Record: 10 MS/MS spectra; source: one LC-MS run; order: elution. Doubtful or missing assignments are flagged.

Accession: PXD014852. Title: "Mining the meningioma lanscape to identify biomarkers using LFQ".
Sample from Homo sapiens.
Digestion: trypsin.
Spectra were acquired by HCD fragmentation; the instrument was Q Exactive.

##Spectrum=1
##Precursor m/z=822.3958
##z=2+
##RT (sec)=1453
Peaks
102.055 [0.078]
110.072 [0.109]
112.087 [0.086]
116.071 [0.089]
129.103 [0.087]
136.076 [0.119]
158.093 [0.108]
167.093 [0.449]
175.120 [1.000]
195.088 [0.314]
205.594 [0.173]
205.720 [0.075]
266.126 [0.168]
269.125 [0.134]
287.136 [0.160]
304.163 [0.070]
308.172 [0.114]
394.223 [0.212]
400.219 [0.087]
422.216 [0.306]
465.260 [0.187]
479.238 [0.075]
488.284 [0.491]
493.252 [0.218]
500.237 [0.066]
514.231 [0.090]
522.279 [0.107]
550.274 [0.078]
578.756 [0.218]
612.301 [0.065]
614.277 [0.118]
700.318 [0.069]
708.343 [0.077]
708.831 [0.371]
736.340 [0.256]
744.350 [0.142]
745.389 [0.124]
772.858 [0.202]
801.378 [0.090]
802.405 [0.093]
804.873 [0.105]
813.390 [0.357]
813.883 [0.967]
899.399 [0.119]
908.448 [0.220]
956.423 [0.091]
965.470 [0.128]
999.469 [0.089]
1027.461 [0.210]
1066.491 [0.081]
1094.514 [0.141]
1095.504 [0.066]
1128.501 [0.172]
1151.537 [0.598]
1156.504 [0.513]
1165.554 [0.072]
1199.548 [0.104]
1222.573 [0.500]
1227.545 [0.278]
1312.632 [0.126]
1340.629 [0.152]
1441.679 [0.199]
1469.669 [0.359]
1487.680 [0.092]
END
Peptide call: GHLNGVYYQGGTYSK
ID confidence: 0.50
Alternatives: none found
Peak annotations:
- 612.301: y6
- 1066.491: y9
- 1165.554: y10
- 1222.573: y11
- 195.088: b2
- 308.172: b3
- 422.216: b4
- 479.238: b5
- 129.103: y1-H2O
- 167.093: a2
- 394.223: a4
- 813.390: precursor-H2O++
- 813.883: precursor-NH3++
- 110.072: imm. H
- 136.076: imm. Y

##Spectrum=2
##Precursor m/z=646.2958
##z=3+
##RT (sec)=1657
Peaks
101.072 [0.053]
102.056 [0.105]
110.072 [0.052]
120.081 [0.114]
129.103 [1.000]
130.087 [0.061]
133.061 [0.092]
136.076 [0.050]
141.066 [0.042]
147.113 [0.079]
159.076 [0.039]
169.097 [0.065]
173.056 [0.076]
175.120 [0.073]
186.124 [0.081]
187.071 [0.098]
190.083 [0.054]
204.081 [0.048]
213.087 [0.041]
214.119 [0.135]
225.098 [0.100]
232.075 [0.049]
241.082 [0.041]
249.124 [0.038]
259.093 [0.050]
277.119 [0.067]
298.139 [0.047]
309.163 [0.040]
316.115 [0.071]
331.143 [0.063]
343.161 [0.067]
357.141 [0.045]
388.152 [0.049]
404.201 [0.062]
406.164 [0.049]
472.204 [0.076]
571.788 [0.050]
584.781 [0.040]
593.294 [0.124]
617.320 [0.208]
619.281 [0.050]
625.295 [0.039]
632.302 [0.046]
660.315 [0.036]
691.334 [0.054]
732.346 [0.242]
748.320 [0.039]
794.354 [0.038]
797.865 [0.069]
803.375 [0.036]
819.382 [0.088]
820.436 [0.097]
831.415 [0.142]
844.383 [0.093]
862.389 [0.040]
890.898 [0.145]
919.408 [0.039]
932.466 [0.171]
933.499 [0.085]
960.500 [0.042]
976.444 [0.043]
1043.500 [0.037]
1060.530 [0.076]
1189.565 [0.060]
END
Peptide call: (+57.02)-VGEEFEEQTVDGRPC(+57.02)K
ID confidence: 0.70
Alternatives: none found
Peak annotations:
- 147.113: y1
- 404.201: y3
- 617.320: y5
- 309.163: y5++
- 732.346: y6
- 831.415: y7
- 932.466: y8
- 1060.530: y9
- 1189.565: y10
- 797.865: y13++
- 862.389: y14++
- 890.898: y15++
- 214.119: b2
- 343.161: b3
- 472.204: b4
- 619.281: b5
- 748.320: b6
- 130.087: y1-NH3
- 1043.500: y9-NH3
- 129.103: a1
- 186.124: a2
- 159.076: int GE-CO
- 173.056: int DG
- 187.071: int GE
- 241.082: int EE-H2O
- 249.124: int EF-CO
- 259.093: int EE
- 277.119: int EF
- 316.115: int GEE
- 388.152: int EEF-H2O
- 406.164: int EEF
- 101.072: imm. Q
- 102.056: imm. E
- 120.081: imm. F

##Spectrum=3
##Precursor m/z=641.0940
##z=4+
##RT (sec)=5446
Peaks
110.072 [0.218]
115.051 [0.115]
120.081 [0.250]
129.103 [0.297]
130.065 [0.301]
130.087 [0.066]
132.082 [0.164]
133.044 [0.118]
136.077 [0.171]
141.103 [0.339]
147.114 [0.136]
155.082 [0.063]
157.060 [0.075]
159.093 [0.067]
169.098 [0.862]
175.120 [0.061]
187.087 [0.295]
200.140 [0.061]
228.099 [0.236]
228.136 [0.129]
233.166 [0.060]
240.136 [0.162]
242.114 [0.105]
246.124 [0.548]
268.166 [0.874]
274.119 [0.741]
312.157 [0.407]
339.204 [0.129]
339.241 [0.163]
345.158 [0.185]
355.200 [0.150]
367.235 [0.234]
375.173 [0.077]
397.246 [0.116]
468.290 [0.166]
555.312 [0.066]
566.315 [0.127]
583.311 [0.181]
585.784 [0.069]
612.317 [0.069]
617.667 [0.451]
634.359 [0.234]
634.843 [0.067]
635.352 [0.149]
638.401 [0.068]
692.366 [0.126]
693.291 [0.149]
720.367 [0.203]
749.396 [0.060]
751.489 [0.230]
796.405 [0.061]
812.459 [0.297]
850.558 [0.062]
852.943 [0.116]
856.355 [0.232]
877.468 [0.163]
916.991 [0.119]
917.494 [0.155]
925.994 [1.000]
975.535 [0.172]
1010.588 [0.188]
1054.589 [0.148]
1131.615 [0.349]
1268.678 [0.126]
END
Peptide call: SWAPAVVPGSLIDHPSGQKPNYIK
ID confidence: 0.90
Alternatives: none found
Peak annotations:
- 147.114: y1
- 634.359: y5
- 1131.615: y10
- 566.315: y10++
- 1268.678: y11
- 634.843: y11++
- 692.366: y12++
- 877.468: y16++
- 925.994: y17++
- 617.667: y17+++
- 975.535: y18++
- 274.119: b2
- 345.158: b3
- 612.317: b6
- 129.103: y1-H2O
- 130.087: y1-NH3
- 916.991: y17-H2O++
- 917.494: y17-NH3++
- 246.124: a2
- 240.136: int APA
- 242.114: int PGS
- 268.166: int PAV
- 339.204: int APAV
- 355.200: int PGSL
- 367.235: int PAVV
- 583.311: int PGSLID
- 110.072: imm. H
- 136.077: imm. Y
- 159.093: imm. W

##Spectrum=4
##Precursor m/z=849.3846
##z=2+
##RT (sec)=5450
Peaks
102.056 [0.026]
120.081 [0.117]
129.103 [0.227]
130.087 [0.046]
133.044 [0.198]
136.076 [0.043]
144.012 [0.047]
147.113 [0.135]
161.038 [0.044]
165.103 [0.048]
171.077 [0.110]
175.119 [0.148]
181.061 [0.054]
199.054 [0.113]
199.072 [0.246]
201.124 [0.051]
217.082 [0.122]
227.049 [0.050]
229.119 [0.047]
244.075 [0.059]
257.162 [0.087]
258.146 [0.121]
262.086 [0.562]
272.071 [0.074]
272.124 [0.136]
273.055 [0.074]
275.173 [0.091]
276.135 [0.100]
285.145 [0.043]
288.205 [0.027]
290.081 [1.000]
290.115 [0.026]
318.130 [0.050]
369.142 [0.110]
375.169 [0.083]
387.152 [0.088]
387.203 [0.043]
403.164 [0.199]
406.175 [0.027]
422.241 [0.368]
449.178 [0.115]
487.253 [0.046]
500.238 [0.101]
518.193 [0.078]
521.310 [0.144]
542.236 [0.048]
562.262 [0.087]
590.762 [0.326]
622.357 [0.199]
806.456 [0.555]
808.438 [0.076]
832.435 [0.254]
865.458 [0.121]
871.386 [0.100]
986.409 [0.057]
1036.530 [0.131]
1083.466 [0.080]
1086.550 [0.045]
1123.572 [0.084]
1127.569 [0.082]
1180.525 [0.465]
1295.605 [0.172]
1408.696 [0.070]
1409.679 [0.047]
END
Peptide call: C(+57.02)EIDGSGNGWTVFQK
ID confidence: 0.99
Alternatives: none found
Peak annotations:
- 147.113: y1
- 275.173: y2
- 422.241: y3
- 521.310: y4
- 622.357: y5
- 808.438: y6
- 865.458: y7
- 1036.530: y9
- 1295.605: y12
- 1408.696: y13
- 290.081: b2
- 403.164: b3
- 518.193: b4
- 129.103: y1-H2O
- 130.087: y1-NH3
- 257.162: y2-H2O
- 258.146: y2-NH3
- 272.071: b2-H2O
- 133.044: a1
- 262.086: a2
- 375.169: a3
- 201.124: int TV
- 229.119: int ID
- 276.135: int FQ
- 387.203: int WTV
- 102.056: imm. E
- 120.081: imm. F

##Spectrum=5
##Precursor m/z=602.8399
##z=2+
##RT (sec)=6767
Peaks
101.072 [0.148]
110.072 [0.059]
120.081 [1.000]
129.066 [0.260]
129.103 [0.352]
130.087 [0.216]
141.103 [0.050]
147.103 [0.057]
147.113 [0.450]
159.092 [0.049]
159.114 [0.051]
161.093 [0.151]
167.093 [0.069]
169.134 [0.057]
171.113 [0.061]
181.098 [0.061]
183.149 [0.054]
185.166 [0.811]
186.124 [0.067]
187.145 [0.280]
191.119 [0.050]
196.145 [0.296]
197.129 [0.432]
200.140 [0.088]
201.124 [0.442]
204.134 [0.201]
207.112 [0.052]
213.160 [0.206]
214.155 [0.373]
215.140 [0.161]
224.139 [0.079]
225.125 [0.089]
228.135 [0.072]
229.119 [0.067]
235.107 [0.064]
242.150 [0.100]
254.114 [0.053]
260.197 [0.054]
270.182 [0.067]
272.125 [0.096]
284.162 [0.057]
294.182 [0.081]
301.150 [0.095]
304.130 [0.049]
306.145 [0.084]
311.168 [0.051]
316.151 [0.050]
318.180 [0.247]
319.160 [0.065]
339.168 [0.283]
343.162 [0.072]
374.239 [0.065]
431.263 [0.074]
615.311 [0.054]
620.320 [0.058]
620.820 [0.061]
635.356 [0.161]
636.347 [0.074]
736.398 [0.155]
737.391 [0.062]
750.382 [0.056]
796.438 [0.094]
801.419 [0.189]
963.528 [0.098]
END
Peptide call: QINLTGFLNGK
ID confidence: 0.99
Alternatives: none found
Peak annotations:
- 147.113: y1
- 204.134: y2
- 318.180: y3
- 431.263: y4
- 635.356: y6
- 736.398: y7
- 963.528: y9
- 242.150: b2
- 129.103: y1-H2O
- 130.087: y1-NH3
- 186.124: y2-H2O
- 301.150: y3-NH3
- 224.139: b2-H2O
- 225.125: b2-NH3
- 339.168: b3-NH3
- 101.072: a1
- 214.155: a2
- 306.145: int TGF
- 120.081: imm. F

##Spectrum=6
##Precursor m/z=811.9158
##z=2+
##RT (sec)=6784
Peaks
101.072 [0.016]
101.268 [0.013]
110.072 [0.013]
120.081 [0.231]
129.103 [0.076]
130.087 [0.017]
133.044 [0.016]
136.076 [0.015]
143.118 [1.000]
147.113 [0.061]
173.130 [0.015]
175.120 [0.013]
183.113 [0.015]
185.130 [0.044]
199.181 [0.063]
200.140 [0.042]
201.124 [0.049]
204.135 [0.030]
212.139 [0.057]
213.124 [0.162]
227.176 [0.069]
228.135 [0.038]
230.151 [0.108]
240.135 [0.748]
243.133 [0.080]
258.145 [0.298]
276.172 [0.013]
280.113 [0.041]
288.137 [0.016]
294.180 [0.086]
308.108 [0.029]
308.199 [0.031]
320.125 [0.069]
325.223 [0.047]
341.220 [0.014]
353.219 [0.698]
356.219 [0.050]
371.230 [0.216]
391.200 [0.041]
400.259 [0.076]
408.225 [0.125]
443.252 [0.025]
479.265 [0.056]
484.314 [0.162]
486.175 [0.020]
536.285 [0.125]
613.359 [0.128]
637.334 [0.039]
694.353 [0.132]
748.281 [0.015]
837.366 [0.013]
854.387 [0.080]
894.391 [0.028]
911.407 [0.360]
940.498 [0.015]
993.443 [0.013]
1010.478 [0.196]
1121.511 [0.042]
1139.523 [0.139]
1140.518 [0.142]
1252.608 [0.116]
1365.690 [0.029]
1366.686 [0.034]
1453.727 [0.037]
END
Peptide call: (+57.02)-LSLLEVGC(+57.02)GTGANFK
ID confidence: 0.70
Alternatives: none found
Peak annotations:
- 147.113: y1
- 294.180: y2
- 408.225: y3
- 479.265: y4
- 536.285: y5
- 637.334: y6
- 694.353: y7
- 854.387: y8
- 911.407: y9
- 1010.478: y10
- 1139.523: y11
- 1252.608: y12
- 1365.690: y13
- 258.145: b2
- 371.230: b3
- 484.314: b4
- 613.359: b5
- 129.103: y1-H2O
- 130.087: y1-NH3
- 276.172: y2-H2O
- 391.200: y3-NH3
- 837.366: y8-NH3
- 894.391: y9-NH3
- 993.443: y10-NH3
- 1121.511: y11-H2O
- 240.135: b2-H2O
- 353.219: b3-H2O
- 143.118: a1
- 230.151: a2
- 173.130: int SL-CO
- 183.113: int SL-H2O
- 199.181: int LL-CO
- 201.124: int SL
- 227.176: int LL
- 243.133: int LE
- 356.219: int LLE
- 443.252: int SLLE
- 120.081: imm. F
- 133.044: imm. C(cam)
- 1140.518: y11 isotope
- 1366.686: y13 isotope

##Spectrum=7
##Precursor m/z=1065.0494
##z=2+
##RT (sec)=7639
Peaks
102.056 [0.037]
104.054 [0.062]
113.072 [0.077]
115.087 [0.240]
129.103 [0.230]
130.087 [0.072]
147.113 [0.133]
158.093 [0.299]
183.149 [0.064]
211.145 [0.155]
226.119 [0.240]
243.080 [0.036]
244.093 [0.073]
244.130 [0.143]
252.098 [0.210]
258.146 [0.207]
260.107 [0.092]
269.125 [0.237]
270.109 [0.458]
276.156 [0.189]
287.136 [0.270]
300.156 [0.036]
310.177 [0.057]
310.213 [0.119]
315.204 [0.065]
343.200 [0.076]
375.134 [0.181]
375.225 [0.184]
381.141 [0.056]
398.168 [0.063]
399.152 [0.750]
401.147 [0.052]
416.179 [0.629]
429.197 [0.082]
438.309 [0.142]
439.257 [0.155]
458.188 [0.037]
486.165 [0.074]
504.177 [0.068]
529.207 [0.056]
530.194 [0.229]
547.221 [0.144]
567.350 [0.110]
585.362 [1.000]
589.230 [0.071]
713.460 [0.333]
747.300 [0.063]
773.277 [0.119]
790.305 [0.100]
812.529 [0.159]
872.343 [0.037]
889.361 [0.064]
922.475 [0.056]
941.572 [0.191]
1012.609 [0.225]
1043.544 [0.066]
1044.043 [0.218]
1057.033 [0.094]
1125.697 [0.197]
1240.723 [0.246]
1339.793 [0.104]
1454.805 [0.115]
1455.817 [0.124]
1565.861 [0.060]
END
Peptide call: (+43.01)-SREMQDVDLAEVKPLVEK
ID confidence: 0.90
Alternatives: none found
Peak annotations:
- 147.113: y1
- 276.156: y2
- 375.225: y3
- 585.362: y5
- 713.460: y6
- 812.529: y7
- 941.572: y8
- 1012.609: y9
- 1125.697: y10
- 1240.723: y11
- 1339.793: y12
- 1454.805: y13
- 129.103: y1-H2O
- 130.087: y1-NH3
- 258.146: y2-H2O
- 567.350: y5-H2O
- 1565.861: y14-NH3
- 183.149: int PL-CO
- 211.145: int PL
- 244.093: int QD
- 260.107: int MQ
- 300.156: int DLA
- 310.213: int PLV
- 375.134: int MQD
- 429.197: int DLAE
- 438.309: int VKPL
- 439.257: int PLVE
- 458.188: int QDVD
- 504.177: int EMQD
- 102.056: imm. E
- 104.054: imm. M
- 1455.817: y13 isotope

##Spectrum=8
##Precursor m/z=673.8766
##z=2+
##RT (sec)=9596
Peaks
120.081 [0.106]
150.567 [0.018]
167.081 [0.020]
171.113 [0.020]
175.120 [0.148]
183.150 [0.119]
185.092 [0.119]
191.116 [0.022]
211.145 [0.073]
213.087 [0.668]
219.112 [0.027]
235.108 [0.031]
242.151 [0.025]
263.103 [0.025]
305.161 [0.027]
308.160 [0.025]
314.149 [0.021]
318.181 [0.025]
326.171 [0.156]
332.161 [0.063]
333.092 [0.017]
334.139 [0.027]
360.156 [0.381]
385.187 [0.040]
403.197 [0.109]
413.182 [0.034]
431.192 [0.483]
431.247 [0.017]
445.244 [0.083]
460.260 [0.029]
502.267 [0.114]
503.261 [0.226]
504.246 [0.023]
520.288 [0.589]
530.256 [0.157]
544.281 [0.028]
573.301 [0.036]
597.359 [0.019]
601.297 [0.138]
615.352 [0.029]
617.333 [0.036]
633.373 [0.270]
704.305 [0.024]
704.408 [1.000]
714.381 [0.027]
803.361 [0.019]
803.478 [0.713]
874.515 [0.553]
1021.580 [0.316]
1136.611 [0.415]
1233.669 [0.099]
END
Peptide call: IPDFAVAIPTFR
ID confidence: 0.99
Alternatives: none found
Peak annotations:
- 175.120: y1
- 520.288: y4
- 633.373: y5
- 704.408: y6
- 803.478: y7
- 874.515: y8
- 1021.580: y9
- 1136.611: y10
- 1233.669: y11
- 617.333: y11++
- 211.145: b2
- 326.171: b3
- 544.281: b5
- 714.381: b7
- 305.161: y2-NH3
- 503.261: y4-NH3
- 308.160: b3-H2O
- 183.150: a2
- 171.113: int AV
- 185.092: int PD-CO
- 213.087: int PD
- 219.112: int FA
- 235.108: int DF-CO
- 242.151: int AVA
- 263.103: int DF
- 318.181: int FAV
- 334.139: int DFA
- 360.156: int PDF
- 431.192: int PDFA
- 601.297: int PDFAVA
- 120.081: imm. F

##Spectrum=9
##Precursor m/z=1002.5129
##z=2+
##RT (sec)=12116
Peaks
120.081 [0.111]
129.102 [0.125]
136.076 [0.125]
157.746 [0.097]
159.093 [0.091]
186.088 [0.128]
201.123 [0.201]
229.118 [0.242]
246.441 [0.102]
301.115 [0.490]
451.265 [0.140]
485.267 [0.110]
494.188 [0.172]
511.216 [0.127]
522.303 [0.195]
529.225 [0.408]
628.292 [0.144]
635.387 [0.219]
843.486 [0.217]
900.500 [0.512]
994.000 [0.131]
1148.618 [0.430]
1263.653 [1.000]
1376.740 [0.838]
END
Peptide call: DLGQDVIDFTGHALALYR
ID confidence: 0.99
Alternatives: none found
Peak annotations:
- 451.265: y3
- 522.303: y4
- 635.387: y5
- 843.486: y7
- 900.500: y8
- 1148.618: y10
- 1263.653: y11
- 1376.740: y12
- 229.118: b2
- 529.225: b5
- 628.292: b6
- 511.216: b5-H2O
- 201.123: a2
- 994.000: precursor-NH3++
- 186.088: int GQ
- 301.115: int GQD
- 120.081: imm. F
- 136.076: imm. Y

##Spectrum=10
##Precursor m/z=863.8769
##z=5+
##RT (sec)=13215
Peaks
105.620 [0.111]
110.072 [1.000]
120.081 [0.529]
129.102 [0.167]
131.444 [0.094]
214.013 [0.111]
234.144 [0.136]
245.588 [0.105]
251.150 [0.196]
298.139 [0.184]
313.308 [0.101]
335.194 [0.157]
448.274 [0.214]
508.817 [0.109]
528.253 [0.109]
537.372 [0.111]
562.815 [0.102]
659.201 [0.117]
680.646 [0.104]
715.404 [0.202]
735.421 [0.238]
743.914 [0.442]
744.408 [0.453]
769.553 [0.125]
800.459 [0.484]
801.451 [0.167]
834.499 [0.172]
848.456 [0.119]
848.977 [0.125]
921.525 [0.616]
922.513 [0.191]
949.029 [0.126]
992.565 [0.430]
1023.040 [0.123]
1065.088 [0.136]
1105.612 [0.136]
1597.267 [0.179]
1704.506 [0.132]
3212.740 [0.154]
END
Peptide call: LLSH(+57.02)C(+57.02)LLVTLAAHLPAEFTPAVHASLDKFLASVSTVLTSK
ID confidence: 0.15
Alternatives: LLSHC(+57.02)LLVTLAAH(+57.02)LPAEFTPAVHASLDKFLASVSTVLTSK - 0.10
Peak annotations under the best match:
- 234.144: y2
- 335.194: y3
- 448.274: y4
- 735.421: y7
- 834.499: y8
- 921.525: y9
- 992.565: y10
- 743.914: b13++
- 800.459: b14++
- 848.977: b15++
- 949.029: b17++
- 129.102: y1-H2O
- 251.150: int HL
- 298.139: int PAE
- 110.072: imm. H
- 120.081: imm. F